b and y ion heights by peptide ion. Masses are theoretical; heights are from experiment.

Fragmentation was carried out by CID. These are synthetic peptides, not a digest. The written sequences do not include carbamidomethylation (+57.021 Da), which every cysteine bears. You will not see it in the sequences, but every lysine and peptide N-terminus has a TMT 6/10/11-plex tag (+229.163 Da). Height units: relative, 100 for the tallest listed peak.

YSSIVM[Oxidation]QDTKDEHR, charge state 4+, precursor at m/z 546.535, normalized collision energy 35
175.119 : 3.3 <y_1>
221.114 : 2.2 <y_3++>
312.178 : 7.6 <y_2>
338.856 : 6.5 <y_6+++>
377.198 : 3.3 <y_7+++>
393.234 : 1.1 <b_1>
419.884 : 2.2 <y_8+++>
441.220 : 7.6 <y_3>
457.256 : 9.8 <y_5++>
468.896 : 17.4 <y_9+++>
480.266 : 8.7 <b_2>
501.919 : 57.6 <y_10+++>
507.780 : 17.4 <y_6++>
556.247 : 7.6 <y_4>
565.294 : 31.5 <y_7++>
567.298 : 15.2 <b_3>
568.624 : 6.5 <y_12+++>
597.635 : 8.7 <y_13+++>
629.323 : 60.9 <y_8++>
670.340 : 27.2 <b_13+++>
680.382 : 62.0 <b_4>
702.841 : 100.0 <y_9++>
752.375 : 26.1 <y_10++>
779.450 : 27.2 <b_5>
871.955 : 4.3 <b_11++>
926.485 : 3.3 <b_6>
936.477 : 3.3 <b_12++>

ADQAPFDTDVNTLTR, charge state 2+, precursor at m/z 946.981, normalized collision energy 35
301.207 : 5.2 <b_1>
389.251 : 1.7 <y_3>
416.234 : 60.4 <b_2>
490.298 : 3.4 <y_4>
517.759 : 1.7 <y_9++>
544.293 : 39.6 <b_3>
604.341 : 5.2 <y_5>
615.330 : 50.0 <b_4>
703.410 : 79.3 <y_6>
712.383 : 3.4 <b_5>
818.437 : 5.2 <y_7>
859.451 : 8.6 <b_6>
919.484 : 100.0 <y_8>
974.478 : 68.9 <b_7>
1034.511 : 5.2 <y_9>
1075.526 : 3.4 <b_8>
1181.580 : 3.4 <y_10>
1190.553 : 53.5 <b_9>
1278.632 : 68.9 <y_11>
1289.621 : 8.6 <b_10>
1349.670 : 17.2 <y_12>
1403.664 : 5.2 <b_11>
1477.728 : 24.1 <y_13>
1592.755 : 8.6 <y_14>
1617.796 : 3.4 <b_13>
1718.844 : 6.9 <b_14>

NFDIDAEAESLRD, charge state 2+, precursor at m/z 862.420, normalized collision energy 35
344.213 : 10.0 <b_1>
345.674 : 2.0 <y_6++>
403.230 : 2.0 <y_3>
490.262 : 19.0 <y_4>
491.282 : 12.0 <b_2>
606.308 : 83.0 <b_3>
619.305 : 2.0 <y_5>
690.342 : 35.0 <y_6>
719.393 : 12.0 <b_4>
795.902 : 32.0 <b_12++>
819.384 : 7.0 <y_7>
834.419 : 100.0 <b_5>
890.421 : 93.0 <y_8>
905.457 : 13.0 <b_6>
1005.448 : 14.0 <y_9>
1034.499 : 33.0 <b_7>
1105.536 : 10.0 <b_8>
1118.532 : 62.0 <y_10>
1233.559 : 11.0 <y_11>
1234.579 : 23.0 <b_9>
1321.611 : 4.0 <b_10>
1380.628 : 10.0 <y_12>
1434.695 : 2.0 <b_11>

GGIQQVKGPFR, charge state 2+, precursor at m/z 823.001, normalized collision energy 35
287.192 : 25.0 <b_1>
322.187 : 7.1 <y_2>
344.213 : 32.2 <b_2>
417.263 : 10.7 <y_5++>
419.240 : 7.1 <y_3>
457.297 : 46.4 <b_3>
466.798 : 10.7 <y_6++>
476.262 : 78.6 <y_4>
585.356 : 100.0 <b_4>
613.885 : 28.6 <b_8++>
651.398 : 46.4 <y_9++>
662.411 : 7.1 <b_9++>
679.909 : 46.4 <y_10++>
713.414 : 71.4 <b_5>
735.945 : 75.0 <b_10++>
812.483 : 50.0 <b_6>
833.519 : 57.1 <y_5>
932.588 : 53.6 <y_6>
1060.646 : 53.6 <y_7>
1169.741 : 67.9 <b_7>
1188.705 : 78.6 <y_8>
1226.762 : 10.7 <b_8>
1301.789 : 17.9 <y_9>
1323.815 : 7.1 <b_9>
1358.811 : 32.2 <y_10>
1470.883 : 67.9 <b_10>

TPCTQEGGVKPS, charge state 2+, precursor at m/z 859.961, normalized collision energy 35
331.218 : 11.0 <b_1>
560.361 : 5.0 <y_3>
588.301 : 2.0 <b_3>
659.429 : 2.0 <y_4>
689.349 : 2.0 <b_4>
694.856 : 11.0 <y_11++>
716.450 : 3.0 <y_5>
758.913 : 100.0 <b_10++>
773.472 : 21.0 <y_6>
807.440 : 4.0 <b_11++>
817.408 : 4.0 <b_5>
902.514 : 5.0 <y_7>
946.450 : 11.0 <b_6>
1003.472 : 2.0 <b_7>
1030.573 : 3.0 <y_8>
1060.493 : 3.0 <b_8>
1131.621 : 7.0 <y_9>
1159.562 : 9.0 <b_9>
1291.651 : 1.0 <y_10>
1388.704 : 32.0 <y_11>

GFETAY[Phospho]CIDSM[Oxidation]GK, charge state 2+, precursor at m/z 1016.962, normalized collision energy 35
287.192 : 1.0 <b_1>
376.276 : 14.0 <y_1>
433.297 : 14.0 <y_2>
434.260 : 13.0 <b_2>
563.303 : 27.0 <b_3>
580.333 : 3.0 <y_3>
649.772 : 11.0 <y_8++>
664.350 : 15.0 <b_4>
667.365 : 76.0 <y_4>
735.387 : 18.0 <b_5>
782.392 : 12.0 <y_5>
873.870 : 1.0 <y_12++>
895.476 : 6.0 <y_6>
978.417 : 29.0 <b_6>
1055.506 : 11.0 <y_7>
1138.448 : 4.0 <b_7>
1251.532 : 13.0 <b_8>
1298.536 : 11.0 <y_8>
1366.559 : 100.0 <b_9>
1369.573 : 10.0 <y_9>
1453.591 : 6.0 <b_10>
1470.621 : 18.0 <y_10>
1599.663 : 1.0 <y_11>
1600.626 : 3.0 <b_11>
1657.648 : 3.0 <b_12>
1746.732 : 2.0 <y_12>

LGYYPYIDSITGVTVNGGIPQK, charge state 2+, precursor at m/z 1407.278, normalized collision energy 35
400.276 : 1.0 <b_2>
504.334 : 2.0 <y_2>
563.339 : 20.0 <b_3>
601.387 : 100.0 <y_3>
714.471 : 2.0 <y_4>
726.402 : 35.0 <b_4>
771.493 : 3.0 <y_5>
823.455 : 2.0 <b_5>
828.514 : 9.0 <y_6>
942.557 : 17.0 <y_7>
986.518 : 13.0 <b_6>
1041.625 : 13.0 <y_8>
1099.603 : 23.0 <b_7>
1126.112 : 4.0 <y_19++>
1142.673 : 35.0 <y_9>
1214.630 : 70.0 <b_8>
1241.741 : 3.0 <y_10>
1298.763 : 12.0 <y_11>
1301.661 : 15.0 <b_9>
1414.746 : 5.0 <b_10>
1512.895 : 2.0 <y_13>
1515.793 : 14.0 <b_11>
1572.815 : 7.0 <b_12>
1599.927 : 39.0 <y_14>
1671.883 : 19.0 <b_13>
1714.954 : 17.0 <y_15>
1772.931 : 7.0 <b_14>
1828.038 : 8.0 <y_16>
1871.999 : 6.0 <b_15>
1986.042 : 5.0 <b_16>
1991.101 : 1.0 <y_17>

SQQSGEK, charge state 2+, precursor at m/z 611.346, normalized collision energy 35
317.202 : 40.0 <b_1>
325.190 : 1.0 <y_4++>
376.276 : 100.0 <y_1>
445.261 : 51.0 <b_2>
453.248 : 3.0 <y_6++>
505.318 : 20.0 <y_2>
562.340 : 68.0 <y_3>
573.319 : 70.0 <b_3>
649.372 : 95.0 <y_4>
660.351 : 41.0 <b_4>
717.373 : 15.0 <b_5>
777.430 : 39.0 <y_5>
846.415 : 99.0 <b_6>
905.489 : 46.0 <y_6>

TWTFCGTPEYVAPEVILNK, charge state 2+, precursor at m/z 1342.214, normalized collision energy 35
376.276 : 2.0 <y_1>
490.319 : 15.0 <y_2>
517.297 : 7.0 <b_2>
603.403 : 22.0 <y_3>
618.345 : 13.0 <b_3>
716.487 : 12.0 <y_4>
765.413 : 17.0 <b_4>
815.555 : 13.0 <y_5>
925.444 : 22.0 <b_5>
944.598 : 3.0 <y_6>
982.465 : 20.0 <b_6>
1041.651 : 94.0 <y_7>
1083.513 : 100.0 <b_7>
1084.069 : 30.0 <y_17++>
1112.688 : 77.0 <y_8>
1211.756 : 22.0 <y_9>
1309.608 : 22.0 <b_9>
1374.819 : 18.0 <y_10>
1472.672 : 25.0 <b_10>
1503.862 : 3.0 <y_11>
1571.740 : 46.0 <b_11>
1600.915 : 100.0 <y_12>
1642.777 : 49.0 <b_12>
1701.962 : 6.0 <y_13>
1758.984 : 19.0 <y_14>
1868.873 : 7.0 <b_14>
1919.015 : 12.0 <y_15>
1967.941 : 6.0 <b_15>

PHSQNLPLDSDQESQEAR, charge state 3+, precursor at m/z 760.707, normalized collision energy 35
246.156 : 4.0 <y_2>
276.161 : 2.0 <b_3++>
327.223 : 1.0 <b_1>
340.190 : 4.0 <b_4++>
375.199 : 6.0 <y_3>
397.211 : 62.0 <b_5++>
453.753 : 78.0 <b_6++>
464.282 : 12.0 <b_2>
502.280 : 14.0 <b_7++>
503.257 : 7.0 <y_4>
551.314 : 4.0 <b_3>
558.822 : 10.0 <b_8++>
590.289 : 21.0 <y_5>
616.335 : 24.0 <b_9++>
659.851 : 9.0 <b_10++>
679.372 : 18.0 <b_4>
687.810 : 100.0 <y_12++>
717.365 : 27.0 <b_11++>
719.332 : 16.0 <y_6>
744.352 : 7.0 <y_13++>
781.394 : 14.0 <b_12++>
793.415 : 12.0 <b_5>
845.915 : 31.0 <b_13++>
847.390 : 21.0 <y_7>
889.431 : 9.0 <b_14++>
906.500 : 75.0 <b_6>
908.919 : 6.0 <y_16++>
953.461 : 10.0 <b_15++>
962.417 : 13.0 <y_8>
1017.982 : 19.0 <b_16++>
1049.449 : 24.0 <y_9>
1053.500 : 16.0 <b_17++>
1116.636 : 3.0 <b_8>
1164.476 : 22.0 <y_10>
1231.663 : 2.0 <b_9>
1277.560 : 5.0 <y_11>
1374.613 : 40.0 <y_12>

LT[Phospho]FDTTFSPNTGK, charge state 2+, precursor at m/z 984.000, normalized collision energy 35
343.254 : 15.0 <b_1>
376.276 : 35.0 <y_1>
416.740 : 3.0 <y_6++>
433.297 : 11.0 <y_2>
490.274 : 3.0 <y_7++>
524.268 : 18.0 <b_2>
534.345 : 10.0 <y_3>
591.322 : 5.0 <y_9++>
648.388 : 5.0 <y_4>
671.337 : 11.0 <b_3>
722.370 : 4.0 <y_11++>
745.441 : 83.0 <y_5>
786.364 : 48.0 <b_4>
832.473 : 60.0 <y_6>
887.411 : 11.0 <b_5>
1080.589 : 27.0 <y_8>
1135.527 : 5.0 <b_7>
1181.636 : 100.0 <y_9>
1222.559 : 5.0 <b_8>
1296.663 : 37.0 <y_10>
1319.612 : 2.0 <b_9>
1433.655 : 2.0 <b_10>
1443.732 : 81.0 <y_11>
1534.703 : 7.0 <b_11>
1591.724 : 8.0 <b_12>
1624.746 : 3.0 <y_12>